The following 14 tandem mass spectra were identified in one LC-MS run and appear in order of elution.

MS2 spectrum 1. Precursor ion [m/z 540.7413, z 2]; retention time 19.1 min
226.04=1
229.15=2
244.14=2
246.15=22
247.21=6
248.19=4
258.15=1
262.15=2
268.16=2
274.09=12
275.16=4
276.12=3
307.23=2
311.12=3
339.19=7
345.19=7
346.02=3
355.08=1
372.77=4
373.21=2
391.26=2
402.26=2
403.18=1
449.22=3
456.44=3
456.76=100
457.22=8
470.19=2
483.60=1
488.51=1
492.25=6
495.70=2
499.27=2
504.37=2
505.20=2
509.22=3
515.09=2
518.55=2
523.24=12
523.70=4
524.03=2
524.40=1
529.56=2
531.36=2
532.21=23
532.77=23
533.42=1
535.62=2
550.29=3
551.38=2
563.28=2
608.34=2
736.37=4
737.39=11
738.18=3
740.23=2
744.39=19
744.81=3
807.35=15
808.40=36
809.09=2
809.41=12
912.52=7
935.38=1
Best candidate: C(+57.02)IAGETAAC(+57.02)K [99%]
Precursor mass error: -5.5 ppm
Cleavages seen: 5 of 9
Protein: Uncharacterized protein (AB1Y20_021183, A0AB34JIZ5)
Neutral mass: 1079.468 Da
Annotation:
a2 246.15
b2 274.09
b3 345.19
b4 402.26
y4 449.22
b5 531.36
y5 550.29
y7 736.37
y8 807.35

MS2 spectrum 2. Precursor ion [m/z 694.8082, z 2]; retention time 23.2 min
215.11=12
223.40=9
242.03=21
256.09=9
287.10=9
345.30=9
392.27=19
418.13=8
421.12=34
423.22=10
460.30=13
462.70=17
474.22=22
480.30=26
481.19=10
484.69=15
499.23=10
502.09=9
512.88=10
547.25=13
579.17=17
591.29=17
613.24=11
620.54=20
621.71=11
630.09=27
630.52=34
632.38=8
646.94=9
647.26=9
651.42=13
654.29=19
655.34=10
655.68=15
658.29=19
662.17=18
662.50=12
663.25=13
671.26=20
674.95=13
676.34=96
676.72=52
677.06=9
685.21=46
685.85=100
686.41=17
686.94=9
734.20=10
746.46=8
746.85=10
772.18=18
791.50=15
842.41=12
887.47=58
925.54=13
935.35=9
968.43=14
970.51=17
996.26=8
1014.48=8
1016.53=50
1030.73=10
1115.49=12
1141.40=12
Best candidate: GSEVEDPQTSPDK [99%]
Precursor mass error: -6.1 ppm
Cleavages seen: 4 of 12
Protein: Protein kinase domain-containing protein (AB1Y20_017668, A0AB34JP28)
Neutral mass: 1387.602 Da
Annotation:
b3-H2O 256.09
a4 345.30
a5 474.22
b5 502.09
y5 547.25
precursor-H2O++ 685.85
b8 842.41
y8 887.47
y9 1016.53
y10 1115.49

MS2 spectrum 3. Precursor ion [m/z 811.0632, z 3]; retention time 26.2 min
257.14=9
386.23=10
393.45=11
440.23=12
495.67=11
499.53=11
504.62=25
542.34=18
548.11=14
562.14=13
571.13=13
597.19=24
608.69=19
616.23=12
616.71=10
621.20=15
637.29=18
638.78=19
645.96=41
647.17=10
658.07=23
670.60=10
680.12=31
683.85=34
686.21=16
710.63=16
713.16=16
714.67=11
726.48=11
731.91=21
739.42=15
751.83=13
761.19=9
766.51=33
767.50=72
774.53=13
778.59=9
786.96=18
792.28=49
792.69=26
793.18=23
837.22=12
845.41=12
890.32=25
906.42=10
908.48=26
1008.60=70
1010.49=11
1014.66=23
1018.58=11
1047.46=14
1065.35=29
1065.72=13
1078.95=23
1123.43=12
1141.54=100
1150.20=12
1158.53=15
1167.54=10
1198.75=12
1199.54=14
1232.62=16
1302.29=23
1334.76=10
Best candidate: KKEEGGGAGAAGGAPQGPPPTPDEQK [90%]
Precursor mass error: -4.0 ppm
Cleavages seen: 8 of 25
Protein: PH domain-containing protein (AB1Y20_016544, A0AB34IDU8)
Neutral mass: 2430.168 Da
Annotation:
b2 257.14
b3 386.23
b14++ 571.13
y5 616.23
y12++ 645.96
b16++ 683.85
b7 686.21
b8-H2O 739.42
b18++ 761.19
b21++ 908.48
y9 1008.60
b23++ or y23-H2O++ 1014.66
y10-H2O 1047.46
y10 1065.35
b24++ or y24-H2O++ 1078.95
b14 1141.54

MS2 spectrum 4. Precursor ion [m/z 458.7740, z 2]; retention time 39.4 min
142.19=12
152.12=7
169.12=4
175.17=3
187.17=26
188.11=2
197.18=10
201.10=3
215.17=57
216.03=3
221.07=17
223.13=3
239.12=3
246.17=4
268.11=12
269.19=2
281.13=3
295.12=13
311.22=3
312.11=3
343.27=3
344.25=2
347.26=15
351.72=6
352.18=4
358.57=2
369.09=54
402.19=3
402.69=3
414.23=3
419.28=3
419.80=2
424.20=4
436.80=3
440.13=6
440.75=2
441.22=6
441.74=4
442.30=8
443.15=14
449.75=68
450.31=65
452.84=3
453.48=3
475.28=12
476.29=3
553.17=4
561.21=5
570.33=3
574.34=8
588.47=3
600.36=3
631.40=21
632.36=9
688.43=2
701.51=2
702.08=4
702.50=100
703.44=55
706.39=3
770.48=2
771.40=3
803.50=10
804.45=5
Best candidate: LTAGVQSLK [99%]
Precursor mass error: -6.0 ppm
Cleavages seen: 7 of 8
Protein: Alanine--tRNA ligase (AB1Y20_018732, A0AB34JSZ8)
Neutral mass: 915.533 Da
Annotation:
a2 187.17
b2-H2O 197.18
b2 215.17
b3-H2O 268.11
b4 343.27
y3 347.26
b5-H2O 424.20
b5 442.30
precursor-H2O++ 449.75
y4 475.28
y4 M+1 476.29
b6 570.33
y5 574.34
y6 631.40
y6 M+1 632.36
y7 702.50
y7 M+1 703.44
b8 770.48
y8 803.50
y8 M+1 804.45

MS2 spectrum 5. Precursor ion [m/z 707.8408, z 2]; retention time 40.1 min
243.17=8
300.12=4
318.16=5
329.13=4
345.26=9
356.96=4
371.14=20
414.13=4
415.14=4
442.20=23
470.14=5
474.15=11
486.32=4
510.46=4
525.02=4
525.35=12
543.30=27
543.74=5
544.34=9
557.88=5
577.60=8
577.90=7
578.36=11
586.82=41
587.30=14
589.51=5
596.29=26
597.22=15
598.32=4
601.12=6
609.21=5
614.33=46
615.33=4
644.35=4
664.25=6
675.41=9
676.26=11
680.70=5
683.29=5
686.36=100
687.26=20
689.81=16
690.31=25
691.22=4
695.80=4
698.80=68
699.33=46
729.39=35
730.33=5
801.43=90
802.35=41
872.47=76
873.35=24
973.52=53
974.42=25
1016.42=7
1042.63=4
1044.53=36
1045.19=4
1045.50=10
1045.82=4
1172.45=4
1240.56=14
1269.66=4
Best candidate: LEQATADPDEAVR [99%]
Precursor mass error: -4.6 ppm
Cleavages seen: 9 of 12
Protein: Uncharacterized protein (AB1Y20_023415, A0AB34JFE1)
Neutral mass: 1413.667 Da
Annotation:
b2 243.17
y3 345.26
b3 371.14
b4 442.20
y4 474.15
b5-H2O 525.35
b5 543.30
y11++ 586.82
b6-H2O 596.29
b6 614.33
b6 M+1 615.33
y6 686.36
y6 M+1 687.26
precursor-H2O++ 698.80
b7 729.39
b7 M+1 730.33
y7 801.43
y7 M+1 802.35
y8 872.47
y8 M+1 873.35
y9 973.52
y9 M+1 974.42
y10 1044.53
y11 1172.45
b12 1240.56

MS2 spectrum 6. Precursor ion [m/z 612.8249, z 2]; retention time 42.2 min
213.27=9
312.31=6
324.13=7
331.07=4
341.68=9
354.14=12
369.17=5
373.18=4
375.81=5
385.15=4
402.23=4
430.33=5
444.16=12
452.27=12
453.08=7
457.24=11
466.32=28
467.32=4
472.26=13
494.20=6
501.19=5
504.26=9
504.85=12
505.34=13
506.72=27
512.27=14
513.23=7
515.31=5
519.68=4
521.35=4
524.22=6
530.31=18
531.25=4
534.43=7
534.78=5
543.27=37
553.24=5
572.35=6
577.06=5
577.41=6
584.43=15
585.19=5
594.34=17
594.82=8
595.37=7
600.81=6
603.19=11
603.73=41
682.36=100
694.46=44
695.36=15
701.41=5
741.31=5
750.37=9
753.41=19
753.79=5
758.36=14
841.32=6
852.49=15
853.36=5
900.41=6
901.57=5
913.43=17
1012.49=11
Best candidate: VIVC(+57.02)APPGAQGR [90%]
Precursor mass error: -7.5 ppm
Cleavages seen: 4 of 11
Protein: Adenylate kinase (AB1Y20_022915, A0AB34JBK0)
Neutral mass: 1223.635 Da
Annotation:
b2 213.27
b3 312.31
y7++ 341.68
a4 444.16
y9++ 457.24
b4 472.26
y10++ 506.72
a5 515.31
b5 543.27
precursor-H2O++ 603.73
y7 682.36
y8 753.41
y9 913.43
y10 1012.49

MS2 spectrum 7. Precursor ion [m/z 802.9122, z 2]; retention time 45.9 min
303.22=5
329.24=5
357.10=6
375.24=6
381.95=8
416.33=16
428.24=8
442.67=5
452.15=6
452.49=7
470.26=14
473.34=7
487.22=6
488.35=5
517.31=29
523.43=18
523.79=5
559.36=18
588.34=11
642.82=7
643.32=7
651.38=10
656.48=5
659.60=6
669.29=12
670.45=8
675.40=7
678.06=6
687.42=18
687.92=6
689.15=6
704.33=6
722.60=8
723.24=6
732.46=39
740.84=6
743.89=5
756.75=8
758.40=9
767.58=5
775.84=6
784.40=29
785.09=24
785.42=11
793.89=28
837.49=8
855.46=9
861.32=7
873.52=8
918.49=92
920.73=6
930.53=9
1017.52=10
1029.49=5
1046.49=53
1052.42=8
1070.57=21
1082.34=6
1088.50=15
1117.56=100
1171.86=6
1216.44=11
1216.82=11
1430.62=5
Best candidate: LSSTVAQGEGSATLQR [99%]
Precursor mass error: -4.2 ppm
Cleavages seen: 11 of 15
Protein: HECT-type E3 ubiquitin transferase (AB1Y20_001964, A0AB34J6L7)
Neutral mass: 1603.810 Da
Annotation:
y2 303.22
y3 416.33
b5-H2O 470.26
b5 488.35
y4 517.31
y10++ 523.79
b6 559.36
y5 588.34
b7-H2O 669.29
y6 675.40
b7 687.42
y7 732.46
precursor-H2O++ 793.89
b9-H2O 855.46
b9 873.52
y9 918.49
b10 930.53
b11 1017.52
y10-NH3 1029.49
y10 1046.49
b12-H2O 1070.57
b12 1088.50
y11 1117.56
y12 1216.82
b15 1430.62

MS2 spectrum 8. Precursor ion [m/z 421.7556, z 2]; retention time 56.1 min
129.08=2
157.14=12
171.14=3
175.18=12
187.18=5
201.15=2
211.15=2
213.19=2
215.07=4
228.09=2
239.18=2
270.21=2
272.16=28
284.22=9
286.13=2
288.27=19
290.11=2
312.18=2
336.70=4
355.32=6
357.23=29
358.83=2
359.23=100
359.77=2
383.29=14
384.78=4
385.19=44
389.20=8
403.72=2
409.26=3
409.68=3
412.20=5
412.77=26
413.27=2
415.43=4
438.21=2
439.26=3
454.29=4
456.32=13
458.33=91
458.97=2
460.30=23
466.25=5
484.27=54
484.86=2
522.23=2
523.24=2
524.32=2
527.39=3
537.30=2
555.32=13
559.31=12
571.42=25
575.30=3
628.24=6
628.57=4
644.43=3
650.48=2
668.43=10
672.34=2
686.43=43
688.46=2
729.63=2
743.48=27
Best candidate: VGDLVAIR [99%]
Precursor mass error: -6.5 ppm
Cleavages seen: 7 of 7
Protein: peptidylprolyl isomerase (AB1Y20_003195, A0AB34JCY8)
Neutral mass: 841.497 Da
Annotation:
a2 129.08
b2 157.14
y1 175.18
b3 272.16
y2 288.27
a4 357.23
y3 359.23
b4 385.19
precursor-H2O++ 412.77
a5 456.32
y4 458.33
b5-H2O 466.25
b5 484.27
a6 527.39
b6-H2O 537.30
b6 555.32
y5 571.42
b7 668.43
y6 686.43
y7 743.48

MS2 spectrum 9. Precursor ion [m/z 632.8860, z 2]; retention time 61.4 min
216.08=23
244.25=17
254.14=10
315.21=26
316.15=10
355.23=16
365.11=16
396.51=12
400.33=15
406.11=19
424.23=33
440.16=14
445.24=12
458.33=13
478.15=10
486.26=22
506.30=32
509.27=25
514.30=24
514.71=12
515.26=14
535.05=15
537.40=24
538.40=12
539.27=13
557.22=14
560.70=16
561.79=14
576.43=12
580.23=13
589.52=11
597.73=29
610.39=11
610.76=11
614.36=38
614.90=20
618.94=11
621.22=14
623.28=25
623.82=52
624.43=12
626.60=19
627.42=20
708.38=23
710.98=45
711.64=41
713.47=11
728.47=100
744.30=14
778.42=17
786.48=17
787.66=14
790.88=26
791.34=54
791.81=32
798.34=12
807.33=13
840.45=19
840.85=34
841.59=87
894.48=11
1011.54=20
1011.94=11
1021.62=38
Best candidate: GPVGLITLNRPK [99%]
Precursor mass error: -7.0 ppm
Cleavages seen: 7 of 11
Protein: Enoyl-CoA hydratase (AB1Y20_017846, A0AB34JN84)
Neutral mass: 1263.757 Da
Annotation:
y2 244.25
b3 254.14
y3 400.33
b5 424.23
y9++ 506.30
y4 514.30
b6 537.40
y5-NH3 or a7 610.39
precursor-H2O++ 623.82
y5 627.42
y6 728.47
y7 841.59
y9 1011.54
b10 1021.62

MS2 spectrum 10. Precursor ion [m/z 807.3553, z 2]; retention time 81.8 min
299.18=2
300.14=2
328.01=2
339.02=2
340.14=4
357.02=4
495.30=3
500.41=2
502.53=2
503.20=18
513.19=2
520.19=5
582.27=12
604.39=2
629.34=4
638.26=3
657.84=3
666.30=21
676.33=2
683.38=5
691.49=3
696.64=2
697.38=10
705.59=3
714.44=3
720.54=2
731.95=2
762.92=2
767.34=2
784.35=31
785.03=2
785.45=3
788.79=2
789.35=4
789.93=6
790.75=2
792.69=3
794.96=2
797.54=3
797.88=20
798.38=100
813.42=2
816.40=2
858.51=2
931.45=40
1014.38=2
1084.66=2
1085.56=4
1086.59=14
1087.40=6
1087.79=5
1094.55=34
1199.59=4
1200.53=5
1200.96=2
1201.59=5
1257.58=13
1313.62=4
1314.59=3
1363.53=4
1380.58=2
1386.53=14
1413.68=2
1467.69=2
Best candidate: QVEYYFSDSNFSK [99%]
Precursor mass error: -5.3 ppm
Cleavages seen: 9 of 12
Protein: HTH La-type RNA-binding domain-containing protein (AB1Y20_000339, A0AB34K7Y3)
Neutral mass: 1612.696 Da
Annotation:
b3-NH3 340.14
y4 495.30
b4-NH3 503.20
b4 520.19
y5 582.27
y10++ 629.34
b5-NH3 666.30
b5 683.38
y6 697.38
y7-NH3 767.34
y7 784.35
precursor-H2O++ 798.38
b6-NH3 813.42
y8 931.45
b8-H2O 1014.38
y9 1094.55
y10 1257.58
b11-NH3 1363.53
b11 1380.58
y11 1386.53

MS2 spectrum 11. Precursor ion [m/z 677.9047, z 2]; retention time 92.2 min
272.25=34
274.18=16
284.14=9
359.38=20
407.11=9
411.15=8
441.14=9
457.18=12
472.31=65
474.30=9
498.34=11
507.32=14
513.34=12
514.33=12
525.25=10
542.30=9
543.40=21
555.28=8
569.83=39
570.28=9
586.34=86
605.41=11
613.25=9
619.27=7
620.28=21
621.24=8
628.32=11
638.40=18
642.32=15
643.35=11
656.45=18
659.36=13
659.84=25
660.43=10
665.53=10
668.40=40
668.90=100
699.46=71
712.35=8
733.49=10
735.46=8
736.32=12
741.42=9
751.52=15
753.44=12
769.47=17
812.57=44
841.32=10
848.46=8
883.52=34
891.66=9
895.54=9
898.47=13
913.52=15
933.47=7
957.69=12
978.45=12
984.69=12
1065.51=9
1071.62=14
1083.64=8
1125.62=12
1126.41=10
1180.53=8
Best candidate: LGISTALINPSLR [99%]
Precursor mass error: -2.3 ppm
Cleavages seen: 6 of 12
Protein: AMP-dependent synthetase/ligase domain-containing protein (AB1Y20_019531, A0AB34JSP0)
Neutral mass: 1353.795 Da
Annotation:
b3 284.14
y4 or b5 472.31
b6-H2O 525.25
b6 543.40
y5 586.34
b7-H2O 638.40
b7 656.45
precursor-H2O++ 668.90
y6 699.46
b8-H2O 751.52
b8 769.47
y7 812.57
y8 883.52
y9 984.69
y10 1071.62

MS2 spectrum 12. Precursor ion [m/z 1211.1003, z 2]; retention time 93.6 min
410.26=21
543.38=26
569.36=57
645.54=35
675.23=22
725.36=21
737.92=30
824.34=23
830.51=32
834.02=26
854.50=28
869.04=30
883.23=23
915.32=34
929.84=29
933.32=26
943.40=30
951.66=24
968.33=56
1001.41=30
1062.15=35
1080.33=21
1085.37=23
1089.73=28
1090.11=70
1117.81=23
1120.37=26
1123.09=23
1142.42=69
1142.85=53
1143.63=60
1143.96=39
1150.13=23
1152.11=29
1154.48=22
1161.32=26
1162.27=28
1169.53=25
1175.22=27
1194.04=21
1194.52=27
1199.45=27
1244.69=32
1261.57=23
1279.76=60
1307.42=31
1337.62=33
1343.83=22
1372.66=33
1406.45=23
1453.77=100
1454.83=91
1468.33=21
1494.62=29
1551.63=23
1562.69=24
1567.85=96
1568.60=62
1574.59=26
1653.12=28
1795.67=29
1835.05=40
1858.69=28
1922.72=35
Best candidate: AGGGVGTSPGINPITPYSSAALDYR [90%]
Precursor mass error: -4.6 ppm
Cleavages seen: 5 of 24
Protein: Flagellar associated protein (AB1Y20_016575, A0AB34IB28)
Neutral mass: 2420.186 Da
Annotation:
b8-H2O 569.36
b11 854.50
y21++ 1090.11
y10 1142.42
b15 1279.76
y13 1453.77
y13 M+1 1454.83
y14 1567.85
y17 1835.05

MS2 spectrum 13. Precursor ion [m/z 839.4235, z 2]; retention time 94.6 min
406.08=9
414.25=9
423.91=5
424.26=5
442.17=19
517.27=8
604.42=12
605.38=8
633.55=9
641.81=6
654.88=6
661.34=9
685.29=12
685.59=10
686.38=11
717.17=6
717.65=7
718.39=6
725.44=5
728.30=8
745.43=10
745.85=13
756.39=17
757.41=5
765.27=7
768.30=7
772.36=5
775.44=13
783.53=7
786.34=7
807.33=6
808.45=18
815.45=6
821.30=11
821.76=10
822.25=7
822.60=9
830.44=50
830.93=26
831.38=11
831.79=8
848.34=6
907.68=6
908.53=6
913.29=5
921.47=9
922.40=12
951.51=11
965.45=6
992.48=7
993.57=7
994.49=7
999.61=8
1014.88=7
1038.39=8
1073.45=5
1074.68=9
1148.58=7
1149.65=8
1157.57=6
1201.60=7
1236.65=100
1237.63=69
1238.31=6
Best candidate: STGPVPTMVFSAGLEGK [90%]
Precursor mass error: -7.1 ppm
Cleavages seen: 6 of 16
Protein: Sugar phosphate transporter domain-containing protein (AB1Y20_009354, A0AB34K3Y0)
Neutral mass: 1676.832 Da
Annotation:
a5 414.25
b5-H2O 424.26
b5 442.17
y7 661.34
y15++ 745.43
y8 808.45
precursor-H2O++ 830.44
y9 907.68
b10-H2O 999.61
y10 1038.39
b12-H2O 1157.57
y12 1236.65
y12 M+1 1237.63

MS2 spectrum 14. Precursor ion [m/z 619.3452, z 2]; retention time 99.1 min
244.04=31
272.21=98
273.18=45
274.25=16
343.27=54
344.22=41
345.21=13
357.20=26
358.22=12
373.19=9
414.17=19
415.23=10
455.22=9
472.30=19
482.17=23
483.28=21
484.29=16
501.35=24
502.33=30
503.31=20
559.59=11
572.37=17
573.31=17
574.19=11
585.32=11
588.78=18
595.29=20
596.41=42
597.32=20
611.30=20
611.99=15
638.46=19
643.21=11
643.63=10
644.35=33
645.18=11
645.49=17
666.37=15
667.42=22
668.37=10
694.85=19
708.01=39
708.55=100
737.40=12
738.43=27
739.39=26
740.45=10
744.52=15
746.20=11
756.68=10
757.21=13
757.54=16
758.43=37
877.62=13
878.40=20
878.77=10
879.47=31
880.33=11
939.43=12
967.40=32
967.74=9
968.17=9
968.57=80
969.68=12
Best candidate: (-17.03)-QLSAVIAASAAPR [99%]
Precursor mass error: -5.5 ppm
Cleavages seen: 7 of 12
Protein: Uncharacterized protein (AB1Y20_017598, A0AB34JKP4)
Neutral mass: 1236.676 Da
Annotation:
y2 272.21
y3 343.27
y4 414.17
b5 482.17
y5 501.35
y6 572.37
b6 595.29
y7 643.21
b7 666.37
b8 737.40

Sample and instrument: The specimen is from Prymnesium parvum. Experimental condition: strain: 12B1; material: lyophilized cell pellet; extract: tryptic peptides (urea/SDS lysate). Digestion enzyme: trypsin. Peptides were fragmented with CID and the spectra were recorded on Orbitrap Fusion. Expect fragment mass errors of up to 0.5 m/z.